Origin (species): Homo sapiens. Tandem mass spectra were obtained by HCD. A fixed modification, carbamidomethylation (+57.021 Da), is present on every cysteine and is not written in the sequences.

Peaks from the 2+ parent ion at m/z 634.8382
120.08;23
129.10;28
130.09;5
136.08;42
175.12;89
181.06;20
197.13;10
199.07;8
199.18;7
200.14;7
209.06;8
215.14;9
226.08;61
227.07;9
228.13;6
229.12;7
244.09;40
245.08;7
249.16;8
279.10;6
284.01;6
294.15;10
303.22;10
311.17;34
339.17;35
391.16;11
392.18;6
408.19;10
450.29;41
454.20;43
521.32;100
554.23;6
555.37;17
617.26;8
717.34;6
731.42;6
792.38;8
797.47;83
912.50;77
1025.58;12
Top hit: ENLDYLAFKR - confident
PTMs: none
Molecular formula: C58H89N15O17
Calculated monoisotopic mass: 1267.6561 Da
Intensity explained: 76%
Cleavages seen: 7 of 9
Species: Homo sapiens
Neutral mass: 1267.662 Da
Residues the ladder does not order: E1-N2, Y5-L6
Labelled peaks: Imm-F at 120.08, Imm-Y at 136.08, y1 at 175.12, int NL-CO at 200.14, b2-H2O at 226.08, b2-NH3 at 227.07, int NL at 228.13, int LD at 229.12, b2 at 244.09, int DY at 279.10, y2 at 303.22, b3-H2O at 339.17, int LDY at 392.18, y3 at 450.29, b4-H2O at 454.20, y4 at 521.32, b5-H2O at 617.26, y6 at 797.47, y7 at 912.50, y8 at 1025.58